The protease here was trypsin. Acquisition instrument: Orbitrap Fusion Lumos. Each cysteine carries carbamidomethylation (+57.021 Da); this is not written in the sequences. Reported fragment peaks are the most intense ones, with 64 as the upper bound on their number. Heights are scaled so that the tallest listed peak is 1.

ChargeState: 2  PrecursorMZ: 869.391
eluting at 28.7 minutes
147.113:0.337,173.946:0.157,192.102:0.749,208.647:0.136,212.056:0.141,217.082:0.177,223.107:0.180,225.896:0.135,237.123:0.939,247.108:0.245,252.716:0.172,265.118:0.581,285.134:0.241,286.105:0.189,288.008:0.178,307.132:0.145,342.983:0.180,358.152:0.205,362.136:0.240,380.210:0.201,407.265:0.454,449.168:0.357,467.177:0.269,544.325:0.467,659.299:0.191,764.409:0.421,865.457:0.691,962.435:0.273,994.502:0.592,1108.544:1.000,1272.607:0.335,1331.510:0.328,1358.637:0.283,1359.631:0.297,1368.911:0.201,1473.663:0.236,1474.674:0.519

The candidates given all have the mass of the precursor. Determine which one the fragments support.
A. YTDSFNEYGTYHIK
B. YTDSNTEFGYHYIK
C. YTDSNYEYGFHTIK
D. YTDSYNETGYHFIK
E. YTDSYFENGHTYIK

D, YTDSYNETGYHFIK. Count of matched b and y ions: 5 for A, 5 for B, 7 for C, 12 for D and 6 for E.

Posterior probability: 99%
Matched peaks: 147.113: y1 | 407.265: y3 | 544.325: y4 | 764.409: y6 | 865.457: y7 | 994.502: y8 | 1108.544: y9 | 1358.637: y11 | 1473.663: y12 | 265.118: b2 | 467.177: b4 | 1331.510: b11 | 247.108: b2-H2O | 362.136: b3-H2O | 449.168: b4-H2O | 237.123: a2 | 217.082: int TD | 285.134: int HF | 358.152: int GYH | 1359.631: y11 13C